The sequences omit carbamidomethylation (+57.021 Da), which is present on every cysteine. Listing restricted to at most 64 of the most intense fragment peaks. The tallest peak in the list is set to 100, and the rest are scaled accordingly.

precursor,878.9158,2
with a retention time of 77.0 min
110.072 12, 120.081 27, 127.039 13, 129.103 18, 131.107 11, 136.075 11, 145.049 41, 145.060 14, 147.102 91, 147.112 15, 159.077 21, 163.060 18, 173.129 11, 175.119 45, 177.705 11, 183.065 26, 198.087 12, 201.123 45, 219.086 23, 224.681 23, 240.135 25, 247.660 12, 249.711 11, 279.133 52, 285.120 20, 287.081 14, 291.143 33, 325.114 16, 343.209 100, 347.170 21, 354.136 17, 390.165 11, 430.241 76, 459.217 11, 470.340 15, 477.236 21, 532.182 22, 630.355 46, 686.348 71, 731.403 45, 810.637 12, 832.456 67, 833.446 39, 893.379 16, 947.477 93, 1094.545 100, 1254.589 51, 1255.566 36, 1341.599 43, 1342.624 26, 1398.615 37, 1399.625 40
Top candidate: LSGTGSCFDTTSLSPAR
Certainty: 99%
Runners-up: -
Calculated monoisotopic mass: 1755.8098 Da
Share of listed intensity explained: 53%
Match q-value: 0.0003
From protein: Parkin-co-regulated gene product (PACRG, B1B601)
Position in protein: 29-45
Protein's organism: Chlamydomonas reinhardtii
Neutral mass: 1755.817 Da
Peak labels: 175.12 -> y1 | 343.21 -> y3 | 430.24 -> y4 | 630.36 -> y6 | 731.40 -> y7 | 832.46 -> y8 | 947.48 -> y9 | 1094.55 -> y10 | 1254.59 -> y11 | 1341.60 -> y12 | 1398.62 -> y13 | 201.12 -> b2 | 240.14 -> b3-H2O | 173.13 -> a2 | 145.06 -> internal-SG | 159.08 -> internal-GT | 120.08 -> F immonium | 1399.63 -> y13 M+1

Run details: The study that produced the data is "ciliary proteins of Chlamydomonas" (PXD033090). The sample derives from Chlamydomonas reinhardtii. Proteins were proteolysed with trypsin. Spectra were recorded on Q Exactive HF using HCD fragmentation.